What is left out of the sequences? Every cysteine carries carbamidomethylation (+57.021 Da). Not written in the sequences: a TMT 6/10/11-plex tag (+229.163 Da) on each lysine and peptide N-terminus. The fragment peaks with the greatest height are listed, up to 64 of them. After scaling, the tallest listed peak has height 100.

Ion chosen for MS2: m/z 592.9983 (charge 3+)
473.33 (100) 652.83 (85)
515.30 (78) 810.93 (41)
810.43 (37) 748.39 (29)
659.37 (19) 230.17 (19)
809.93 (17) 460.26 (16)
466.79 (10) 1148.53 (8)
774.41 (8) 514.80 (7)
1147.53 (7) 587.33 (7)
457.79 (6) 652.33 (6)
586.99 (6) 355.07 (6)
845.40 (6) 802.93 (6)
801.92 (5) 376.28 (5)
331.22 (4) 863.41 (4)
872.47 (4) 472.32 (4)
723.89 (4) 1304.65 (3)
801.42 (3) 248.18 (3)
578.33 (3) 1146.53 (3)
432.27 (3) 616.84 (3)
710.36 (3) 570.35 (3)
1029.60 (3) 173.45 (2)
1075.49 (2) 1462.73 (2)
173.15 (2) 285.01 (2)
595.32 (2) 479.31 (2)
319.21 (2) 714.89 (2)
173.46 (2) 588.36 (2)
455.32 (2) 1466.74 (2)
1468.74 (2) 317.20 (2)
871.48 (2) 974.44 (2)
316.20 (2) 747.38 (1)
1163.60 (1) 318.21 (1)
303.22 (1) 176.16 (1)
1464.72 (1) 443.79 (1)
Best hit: TEPKN[Deamidated]CDPK, probability 99%
PTMs: deamidation on N5
Chemical formula: C68[13C]12H132N15[15N]3O24S
Bonds covered: 7 of 8
Protein match: Late cornified envelope-like proline-rich protein 1 (LELP1, Q5T871)
Residues: 14-22
Taxon: Homo sapiens
Peak identities:
473.33 (100)(y2) 652.83 (85)(b7++)
515.30 (78)(b5++) 810.93 (41)(?)
810.43 (37)(?) 748.39 (29)(y4)
659.37 (19)(y7++) 230.17 (19)(whole tag)
809.93 (17)(?) 460.26 (16)(b2)
466.79 (10)(?) 1148.53 (8)(?)
774.41 (8)(?) 514.80 (7)(?)
1147.53 (7)(?) 587.33 (7)(parent-H2O+++ isotope)
457.79 (6)(b4++) 652.33 (6)(?)
586.99 (6)(parent-H2O+++) 355.07 (6)(?)
845.40 (6)(y5-H2O) 802.93 (6)(?)
801.92 (5)(?) 376.28 (5)(y1)
331.22 (4)(b1) 863.41 (4)(y5)
872.47 (4)(?) 472.32 (4)(?)
723.89 (4)(y8++) 1304.65 (3)(b7)
801.42 (3)(?) 248.18 (3)(?)
578.33 (3)(?) 1146.53 (3)(?)
432.27 (3)(a2) 616.84 (3)(?)
710.36 (3)(?) 570.35 (3)(y3-H2O)
1029.60 (3)(b5) 173.45 (2)(?)
1075.49 (2)(?) 1462.73 (2)(?)
173.15 (2)(?) 285.01 (2)(?)
595.32 (2)(b6++) 479.31 (2)(?)
319.21 (2)(?) 714.89 (2)(y8-H2O++)
173.46 (2)(?) 588.36 (2)(?)
455.32 (2)(y2-H2O) 1466.74 (2)(?)
1468.74 (2)(?) 317.20 (2)(?)
871.48 (2)(?) 974.44 (2)(?)
316.20 (2)(?) 747.38 (1)(?)
1163.60 (1)(?) 318.21 (1)(?)
303.22 (1)(a1) 176.16 (1)(?)
1464.72 (1)(?) 443.79 (1)(?)

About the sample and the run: Species of origin: Homo sapiens. The sample: material: sperm from semen; clinical group: normal. The digestion used trypsin. Peptides were fragmented with HCD and the spectra were recorded on Orbitrap Fusion.